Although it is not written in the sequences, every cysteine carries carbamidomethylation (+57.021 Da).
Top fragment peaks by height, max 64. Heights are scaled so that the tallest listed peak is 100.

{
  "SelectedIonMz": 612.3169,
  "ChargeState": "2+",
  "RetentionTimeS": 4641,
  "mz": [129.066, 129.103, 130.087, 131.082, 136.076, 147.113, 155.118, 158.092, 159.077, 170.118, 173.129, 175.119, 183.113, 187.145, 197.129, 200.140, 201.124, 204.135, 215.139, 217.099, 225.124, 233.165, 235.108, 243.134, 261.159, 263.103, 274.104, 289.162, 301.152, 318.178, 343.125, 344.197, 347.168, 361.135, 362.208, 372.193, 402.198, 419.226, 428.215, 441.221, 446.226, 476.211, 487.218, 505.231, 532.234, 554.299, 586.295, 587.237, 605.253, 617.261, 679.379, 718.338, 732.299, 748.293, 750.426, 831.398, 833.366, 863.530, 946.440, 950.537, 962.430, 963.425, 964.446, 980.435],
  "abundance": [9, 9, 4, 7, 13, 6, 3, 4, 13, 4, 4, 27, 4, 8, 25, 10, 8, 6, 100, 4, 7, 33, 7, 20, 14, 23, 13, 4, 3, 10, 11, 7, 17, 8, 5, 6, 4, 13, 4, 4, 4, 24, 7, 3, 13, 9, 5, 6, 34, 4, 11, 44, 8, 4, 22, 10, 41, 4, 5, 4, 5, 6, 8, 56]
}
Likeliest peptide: TGDSIAFLTNGK
Posterior probability: 99%
Other possibilities: none
Chemical formula: C53H86N14O19
Monoisotopic mass: 1222.6194 Da
Precursor error: -0.1 ppm
Bond coverage: 8 of 11
Protein match: FK506-binding protein (FKBP45, Q4JI71)
Residues: 70-81
Taxon: Bombyx mori
Order not shown by the fragments: T1-G2, I5-A6, F7-L8
Explained peaks:
147.113: y1
204.135: y2
318.178: y3
419.226: y4
679.379: y6
950.537: y9
159.077: b2
274.104: b3
361.135: b4
129.103: y1-H2O
130.087: y1-NH3
301.152: y3-NH3
402.198: y4-NH3
343.125: b4-H2O
131.082: a2
Probably co-isolated: EIFDLEEGDR, charge 2, m/z 611.78; its peaks: y1 175.119, b2 243.134, y3 347.168, y4 476.211, b4 505.231, y5 605.253, y6 718.338, y7 833.366, y8 980.435

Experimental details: In terms of species, the sample is from Bombyx mori. Conditions of this sample: material: whole animal; time: egg, freshly laid (white); stage: egg. Digestion enzyme: trypsin. Instrument and fragmentation method: Orbitrap Exploris 480, HCD.